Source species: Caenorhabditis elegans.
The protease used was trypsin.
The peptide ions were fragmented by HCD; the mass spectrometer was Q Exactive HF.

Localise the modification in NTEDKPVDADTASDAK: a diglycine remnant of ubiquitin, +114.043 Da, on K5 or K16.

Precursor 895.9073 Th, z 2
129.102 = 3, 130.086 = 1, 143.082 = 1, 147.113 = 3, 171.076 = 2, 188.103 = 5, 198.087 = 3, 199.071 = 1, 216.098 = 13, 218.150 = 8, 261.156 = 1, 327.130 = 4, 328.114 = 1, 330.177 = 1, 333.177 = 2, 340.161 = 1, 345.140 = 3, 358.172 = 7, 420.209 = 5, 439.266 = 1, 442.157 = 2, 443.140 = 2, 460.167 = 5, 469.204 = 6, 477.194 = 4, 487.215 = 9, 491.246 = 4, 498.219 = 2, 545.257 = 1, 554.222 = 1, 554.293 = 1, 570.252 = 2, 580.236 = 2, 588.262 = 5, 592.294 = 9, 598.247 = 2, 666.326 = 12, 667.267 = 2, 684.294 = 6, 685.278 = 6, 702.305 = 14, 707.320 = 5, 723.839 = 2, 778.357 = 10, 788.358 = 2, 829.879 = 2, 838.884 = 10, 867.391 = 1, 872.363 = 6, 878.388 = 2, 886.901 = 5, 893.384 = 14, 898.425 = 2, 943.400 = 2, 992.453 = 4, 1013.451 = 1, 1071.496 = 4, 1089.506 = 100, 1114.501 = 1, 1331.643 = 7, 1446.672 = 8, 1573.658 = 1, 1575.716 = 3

K5 is the modified position, so the peptide reads NTEDK(+114.04)PVDADTASDAK. b5 at 702.305, y9 at 893.384 and y11 at 1089.506 will fit K5 but will not fit K16.

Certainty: confident, 99%
Assigned peaks: 1089.51: y11, 702.31: b5, 893.38: y9, 216.10: b2, 666.33: y12(2+), 838.88: y15(2+), 778.36: y8, 592.29: y6, 487.22: int. EDK(+114.04), 1446.67: y13, 218.15: y2, 358.17: int. DK(+114.04), 1331.64: y12, 469.20: int. EDK(+114.04)-18, 684.29: b5-18, 685.28: b5-17, 588.26: int. TEDK(+114.04), 707.32: y7, 420.21: y4, 886.90: parent-18(2+), 460.17: b4, 188.10: a2, 992.45: y10, 491.25: y5, 1071.50: y11-18, 327.13: b3-18, 147.11: y1, 198.09: b2-18, 1575.72: y14, 345.14: b3, 129.10: y1-18, 788.36: y14(2+), 723.84: y13(2+), 442.16: b4-18, 333.18: y3, 443.14: b4-17, 498.22: b8-18(2+), 829.88: y15-18(2+), 898.43: b7, 545.26: y11(2+), 554.29: int. DK(+114.04)PV, 328.11: b3-17, 130.09: y1-17, 1013.45: b8, 199.07: b2-17, 439.27: int. K(+114.04)PV, 330.18: int. DK(+114.04)-28, 1573.66: b14